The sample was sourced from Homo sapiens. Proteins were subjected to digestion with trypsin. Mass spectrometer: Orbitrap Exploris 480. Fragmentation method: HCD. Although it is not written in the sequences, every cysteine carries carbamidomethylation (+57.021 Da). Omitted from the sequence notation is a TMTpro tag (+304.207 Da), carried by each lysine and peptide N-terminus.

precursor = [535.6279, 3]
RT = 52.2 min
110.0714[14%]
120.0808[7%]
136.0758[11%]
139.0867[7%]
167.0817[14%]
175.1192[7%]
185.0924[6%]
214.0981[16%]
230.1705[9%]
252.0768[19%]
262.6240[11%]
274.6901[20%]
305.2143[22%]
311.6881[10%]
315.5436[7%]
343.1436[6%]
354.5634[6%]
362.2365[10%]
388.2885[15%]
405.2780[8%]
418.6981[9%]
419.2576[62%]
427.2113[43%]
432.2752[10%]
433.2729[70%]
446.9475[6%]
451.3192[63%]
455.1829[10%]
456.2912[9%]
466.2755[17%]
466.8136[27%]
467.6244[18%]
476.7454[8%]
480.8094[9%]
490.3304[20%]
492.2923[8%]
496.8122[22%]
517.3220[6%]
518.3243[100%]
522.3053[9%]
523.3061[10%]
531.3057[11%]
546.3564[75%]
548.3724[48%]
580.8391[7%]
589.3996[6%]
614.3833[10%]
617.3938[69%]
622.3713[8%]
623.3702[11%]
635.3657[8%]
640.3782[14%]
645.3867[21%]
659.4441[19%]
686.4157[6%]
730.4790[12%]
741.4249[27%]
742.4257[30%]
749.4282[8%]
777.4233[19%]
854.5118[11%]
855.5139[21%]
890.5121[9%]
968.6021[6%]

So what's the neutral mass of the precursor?
1603.862 Da, from (m/z − 1.00728) × 3.

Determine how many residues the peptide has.
8 residues.

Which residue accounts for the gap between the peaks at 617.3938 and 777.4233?
The interval measures 160.0295 and matches cysteine (C) with carbamidomethylation, residue mass 160.0306.

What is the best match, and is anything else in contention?
NVVCLS[Phospho]PK, confident

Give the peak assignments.
274.69 -> y2++; 305.21 -> cleaved tag; 419.26 -> b1; 451.32 -> y1; 490.33 -> a2; 518.32 -> b2; 548.37 -> y2; 589.40 -> a3; 617.39 -> b3; 730.48 -> y4-H3PO4; 749.43 -> a4; 777.42 -> b4; 890.51 -> b5

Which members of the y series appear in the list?
y1 and y2.

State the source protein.
60S ribosomal export protein NMD3 (NMD3, Q96D46), residues 253 to 260.